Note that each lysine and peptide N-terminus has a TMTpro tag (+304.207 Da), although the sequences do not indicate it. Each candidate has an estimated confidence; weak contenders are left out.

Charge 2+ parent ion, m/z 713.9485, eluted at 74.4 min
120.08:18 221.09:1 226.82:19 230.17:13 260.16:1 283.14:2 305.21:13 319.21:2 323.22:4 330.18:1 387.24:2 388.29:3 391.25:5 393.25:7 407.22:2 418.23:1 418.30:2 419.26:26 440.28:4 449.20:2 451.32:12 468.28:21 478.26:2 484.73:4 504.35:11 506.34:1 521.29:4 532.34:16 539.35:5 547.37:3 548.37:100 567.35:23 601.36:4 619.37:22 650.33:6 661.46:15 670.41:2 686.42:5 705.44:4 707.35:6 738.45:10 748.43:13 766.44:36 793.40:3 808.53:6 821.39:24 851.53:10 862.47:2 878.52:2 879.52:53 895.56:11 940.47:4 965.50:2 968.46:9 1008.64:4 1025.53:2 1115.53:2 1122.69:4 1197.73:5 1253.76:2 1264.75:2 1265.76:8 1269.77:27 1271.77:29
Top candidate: NISFLPK, probability 99%
PTMs: only the fixed ones
Elemental formula: C55[13C]14H113N11[15N]4O16
Monoisotopic mass: 1425.8841 Da
Precursor error: -1.1 ppm
Intensity explained: 58%
Backbone bonds with an ion: 6 of 6
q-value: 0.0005
Source protein: D-alanyl-D-alanine carboxypeptidase (Bd0816, Q6MPN2)
Protein positions: 203-209
Measured neutral mass: 1425.882 Da
Annotation: 548.37: y2 | 879.52: b5 | 766.44: b4 | 419.26: b1 | 619.37: b3 | 120.08: Imm-F | 532.34: b2 | 661.46: y3 | 305.21: whole tag | 748.43: b4-H2O | 451.32: y1 | 895.56: y5 | 504.35: a2 | 738.45: a4 | 851.53: a5 | 808.53: y4 | 705.44: parent-NH3^2 | 1008.64: y6 | 601.36: b3-H2O | 878.52: y5-NH3

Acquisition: organism=Bdellovibrio bacteriovorus HD100. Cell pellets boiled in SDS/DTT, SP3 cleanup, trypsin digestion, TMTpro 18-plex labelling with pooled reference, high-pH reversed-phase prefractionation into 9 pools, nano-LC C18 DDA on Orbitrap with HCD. Sample details: strain: HD100 and K-12 MG1655; material: cell pellet; genotype: wild type; medium: Ca/HEPES buffer. Digestion was done with trypsin. Instrument = Orbitrap Fusion Lumos.